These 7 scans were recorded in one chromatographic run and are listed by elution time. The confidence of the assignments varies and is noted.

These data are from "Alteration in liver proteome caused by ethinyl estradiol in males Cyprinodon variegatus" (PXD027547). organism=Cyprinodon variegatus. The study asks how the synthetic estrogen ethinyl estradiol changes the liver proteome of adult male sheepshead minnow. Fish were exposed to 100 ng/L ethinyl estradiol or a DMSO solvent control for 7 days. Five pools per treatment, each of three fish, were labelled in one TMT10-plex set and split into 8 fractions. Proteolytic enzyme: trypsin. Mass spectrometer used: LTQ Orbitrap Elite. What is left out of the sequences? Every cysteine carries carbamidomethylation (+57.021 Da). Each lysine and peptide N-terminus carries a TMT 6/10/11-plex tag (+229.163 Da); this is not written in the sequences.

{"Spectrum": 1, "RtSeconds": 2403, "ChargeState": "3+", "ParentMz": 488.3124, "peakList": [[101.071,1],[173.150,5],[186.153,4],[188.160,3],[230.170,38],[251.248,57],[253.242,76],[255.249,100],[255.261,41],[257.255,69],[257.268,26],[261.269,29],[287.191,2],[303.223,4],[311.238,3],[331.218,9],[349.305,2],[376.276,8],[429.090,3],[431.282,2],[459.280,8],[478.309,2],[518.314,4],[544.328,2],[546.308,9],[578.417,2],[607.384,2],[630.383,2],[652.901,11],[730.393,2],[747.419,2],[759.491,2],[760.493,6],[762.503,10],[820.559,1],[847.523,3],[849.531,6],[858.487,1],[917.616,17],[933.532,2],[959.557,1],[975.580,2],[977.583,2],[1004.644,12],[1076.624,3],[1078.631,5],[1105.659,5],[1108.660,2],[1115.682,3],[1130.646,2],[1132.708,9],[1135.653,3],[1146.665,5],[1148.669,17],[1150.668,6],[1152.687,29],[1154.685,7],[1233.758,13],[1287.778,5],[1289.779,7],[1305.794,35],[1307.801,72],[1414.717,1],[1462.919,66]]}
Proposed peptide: TQSPSKK (fairly confident)
What each peak is: [(1462.919, "parent"), (230.170, "whole tag"), (917.616, "y4"), (1004.644, "y5"), (1132.708, "y6"), (546.308, "b3"), (331.218, "b1"), (459.280, "b2"), (376.276, "y1"), (518.314, "a3"), (303.223, "a1"), (1115.682, "y6-NH3"), (431.282, "a2"), (730.393, "b5"), (544.328, "b6^2+"), (101.071, "immonium Q"), (820.559, "y3")]

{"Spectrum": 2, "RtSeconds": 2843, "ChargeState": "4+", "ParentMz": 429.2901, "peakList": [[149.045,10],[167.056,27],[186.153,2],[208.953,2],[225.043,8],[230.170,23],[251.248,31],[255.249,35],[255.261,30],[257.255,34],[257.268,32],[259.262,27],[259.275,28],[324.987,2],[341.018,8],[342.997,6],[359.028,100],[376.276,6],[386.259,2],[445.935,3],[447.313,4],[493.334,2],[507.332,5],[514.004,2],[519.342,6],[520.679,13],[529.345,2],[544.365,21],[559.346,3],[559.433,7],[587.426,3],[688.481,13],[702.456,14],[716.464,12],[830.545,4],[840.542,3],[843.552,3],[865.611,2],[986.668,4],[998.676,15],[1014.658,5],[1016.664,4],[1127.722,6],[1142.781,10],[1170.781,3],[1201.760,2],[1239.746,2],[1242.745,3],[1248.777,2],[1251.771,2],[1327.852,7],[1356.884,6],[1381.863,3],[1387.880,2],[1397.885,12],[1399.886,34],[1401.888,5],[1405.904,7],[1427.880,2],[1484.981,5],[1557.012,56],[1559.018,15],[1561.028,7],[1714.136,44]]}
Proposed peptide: KEPKPAK (fairly confident)
What each peak is: [(1714.136, "parent"), (230.170, "whole tag"), (544.365, "y3"), (998.676, "y5"), (688.481, "a2"), (716.464, "b2"), (1142.781, "a4"), (559.433, "a1"), (376.276, "y1"), (1127.722, "y6"), (447.313, "y2"), (587.426, "b1"), (1170.781, "b4")]

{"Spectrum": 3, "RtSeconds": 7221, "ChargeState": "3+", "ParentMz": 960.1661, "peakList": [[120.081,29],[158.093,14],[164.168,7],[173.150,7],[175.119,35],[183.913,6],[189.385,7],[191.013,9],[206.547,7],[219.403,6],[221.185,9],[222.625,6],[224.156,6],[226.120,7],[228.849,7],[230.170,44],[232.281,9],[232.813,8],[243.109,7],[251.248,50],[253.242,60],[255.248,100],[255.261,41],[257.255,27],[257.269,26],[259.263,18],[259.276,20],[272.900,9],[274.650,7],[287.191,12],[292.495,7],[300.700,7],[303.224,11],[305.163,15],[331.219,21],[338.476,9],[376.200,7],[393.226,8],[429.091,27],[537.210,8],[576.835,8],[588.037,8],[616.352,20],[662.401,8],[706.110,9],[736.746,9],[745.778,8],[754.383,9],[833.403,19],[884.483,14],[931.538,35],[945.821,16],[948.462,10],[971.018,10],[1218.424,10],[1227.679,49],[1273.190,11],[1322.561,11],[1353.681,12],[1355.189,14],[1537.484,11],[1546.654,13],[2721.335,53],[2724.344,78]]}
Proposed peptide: TLGDCGFTNQTARPQAPATVGLAFR (fairly confident)
What each peak is: [(1227.679, "y12"), (230.170, "whole tag"), (175.119, "y1"), (931.538, "y9"), (120.081, "immonium F"), (331.219, "b1"), (616.352, "b4"), (833.403, "b6"), (305.163, "y2-NH3"), (158.093, "y1-NH3"), (303.224, "a1"), (662.401, "y6"), (393.226, "y3"), (376.200, "y3-NH3")]

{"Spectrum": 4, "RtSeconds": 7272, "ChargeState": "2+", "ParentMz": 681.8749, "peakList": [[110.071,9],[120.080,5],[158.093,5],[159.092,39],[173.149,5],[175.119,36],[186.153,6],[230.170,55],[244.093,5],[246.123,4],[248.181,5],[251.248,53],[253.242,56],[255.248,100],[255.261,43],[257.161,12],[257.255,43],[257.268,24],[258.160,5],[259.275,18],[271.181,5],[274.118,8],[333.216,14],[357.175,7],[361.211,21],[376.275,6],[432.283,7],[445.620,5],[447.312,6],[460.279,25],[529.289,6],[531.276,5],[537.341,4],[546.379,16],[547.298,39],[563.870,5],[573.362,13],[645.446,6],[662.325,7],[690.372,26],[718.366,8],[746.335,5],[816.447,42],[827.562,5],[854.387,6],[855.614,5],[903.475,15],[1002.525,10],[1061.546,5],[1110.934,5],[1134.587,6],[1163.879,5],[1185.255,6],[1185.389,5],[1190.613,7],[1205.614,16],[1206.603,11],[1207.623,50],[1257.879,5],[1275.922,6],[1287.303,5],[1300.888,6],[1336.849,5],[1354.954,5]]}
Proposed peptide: MVLQDSWVR (confident)
What each peak is: [(230.170, "whole tag"), (816.447, "b5"), (159.092, "immonium W"), (547.298, "y4"), (175.119, "y1"), (460.279, "b2"), (361.211, "b1"), (903.475, "b6"), (333.216, "a1"), (573.362, "b3"), (257.161, "y2-NH3"), (1002.525, "y8"), (432.283, "a2"), (662.325, "y5"), (357.175, "int(LQD)"), (529.289, "y4-H2O"), (158.093, "y1-NH3")]

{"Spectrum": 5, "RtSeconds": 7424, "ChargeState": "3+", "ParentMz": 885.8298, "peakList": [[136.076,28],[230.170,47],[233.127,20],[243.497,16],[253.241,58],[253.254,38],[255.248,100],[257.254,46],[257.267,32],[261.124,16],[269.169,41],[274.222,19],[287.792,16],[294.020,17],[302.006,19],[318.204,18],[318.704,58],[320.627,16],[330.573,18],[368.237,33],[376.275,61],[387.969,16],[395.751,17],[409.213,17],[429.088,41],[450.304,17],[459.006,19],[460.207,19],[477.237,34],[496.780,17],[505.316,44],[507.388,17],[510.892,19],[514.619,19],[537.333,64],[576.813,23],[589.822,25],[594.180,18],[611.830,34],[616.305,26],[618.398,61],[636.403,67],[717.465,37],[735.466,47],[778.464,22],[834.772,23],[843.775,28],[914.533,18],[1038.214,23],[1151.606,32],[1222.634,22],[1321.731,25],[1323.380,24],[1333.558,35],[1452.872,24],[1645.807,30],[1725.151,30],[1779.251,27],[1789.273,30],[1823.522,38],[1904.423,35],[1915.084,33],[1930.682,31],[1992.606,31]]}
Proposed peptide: LGHVVMGNNAISPYQQVIEK (fairly confident)
What each peak is: [(636.403, "b4"), (537.333, "b3"), (376.275, "y1"), (618.398, "y3"), (318.704, "b4^2+"), (230.170, "whole tag"), (735.466, "b5"), (505.316, "y2"), (269.169, "b3^2+"), (717.465, "y4"), (611.830, "b10^2+"), (368.237, "b5^2+"), (1151.606, "b9"), (136.076, "immonium Y"), (616.305, "int(PYQQV)"), (1222.634, "b10")]

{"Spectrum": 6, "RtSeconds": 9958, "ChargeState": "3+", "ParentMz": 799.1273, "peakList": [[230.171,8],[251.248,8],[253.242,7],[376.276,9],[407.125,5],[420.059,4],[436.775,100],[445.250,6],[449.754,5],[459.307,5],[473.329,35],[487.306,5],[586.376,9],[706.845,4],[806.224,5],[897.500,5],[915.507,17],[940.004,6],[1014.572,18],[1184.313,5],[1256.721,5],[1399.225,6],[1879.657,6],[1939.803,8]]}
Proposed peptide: IGSVQSNVIFEGVSYLPK (fairly confident)
What each peak is: [(473.329, "y2"), (1014.572, "b8"), (915.507, "b7"), (586.376, "b4"), (376.276, "y1"), (230.171, "whole tag"), (459.307, "a3"), (487.306, "b3"), (1256.721, "b10-H2O"), (897.500, "b7-H2O")]

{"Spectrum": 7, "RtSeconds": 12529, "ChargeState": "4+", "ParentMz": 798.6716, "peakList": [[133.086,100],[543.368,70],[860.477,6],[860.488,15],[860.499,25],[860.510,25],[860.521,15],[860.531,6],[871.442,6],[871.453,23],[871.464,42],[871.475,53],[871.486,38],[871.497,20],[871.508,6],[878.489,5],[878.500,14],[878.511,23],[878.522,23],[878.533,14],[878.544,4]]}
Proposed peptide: LVTFTSLQSLGCEALLDNEPLMNQLR (tentative)
What each peak is: [(543.368, "b3"), (871.486, "y7"), (860.510, "b6-H2O"), (878.522, "b6")]